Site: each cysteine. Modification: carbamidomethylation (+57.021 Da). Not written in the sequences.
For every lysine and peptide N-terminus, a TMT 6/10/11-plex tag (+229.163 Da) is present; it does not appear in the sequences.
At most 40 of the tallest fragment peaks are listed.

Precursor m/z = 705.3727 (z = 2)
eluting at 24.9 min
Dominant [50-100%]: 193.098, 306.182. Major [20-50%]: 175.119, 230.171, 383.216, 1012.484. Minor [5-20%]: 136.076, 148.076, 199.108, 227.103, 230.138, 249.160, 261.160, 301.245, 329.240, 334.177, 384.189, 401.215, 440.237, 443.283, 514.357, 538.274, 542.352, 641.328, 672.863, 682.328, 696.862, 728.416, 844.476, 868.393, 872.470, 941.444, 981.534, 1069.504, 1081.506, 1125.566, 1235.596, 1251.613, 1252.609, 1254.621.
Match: VNVGEGSHPER (prob. 0.99)
Modifications: only the fixed ones
Elemental formula: C56[13C]4H97N18[15N]O20
Monoisotopic mass: 1408.7262 Da
Error: +3.3 ppm
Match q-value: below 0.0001
Protein match: Filamin-C (Flnc, Q8VHX6)
Position in protein: 757-767
Taxon: Mus musculus
Observed mass: 1408.731 Da
Marked peaks: 175.12 is y(1), 230.17 is cleaved tag, 301.25 is a(1), 329.24 is b(1), 384.19 is y(3)-NH3, 401.22 is y(3), 443.28 is b(2), 514.36 is a(3), 538.27 is y(4), 542.35 is b(3), 682.33 is y(6), 696.86 is prec-NH3^2, 728.42 is b(5), 844.48 is a(7), 868.39 is y(8), 872.47 is b(7), 1081.51 is y(10)

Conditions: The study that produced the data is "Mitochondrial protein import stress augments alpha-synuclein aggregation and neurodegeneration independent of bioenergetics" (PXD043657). Derived from Mus musculus. Proteins were proteolysed with trypsin. Instrument of acquisition: Orbitrap Fusion Lumos.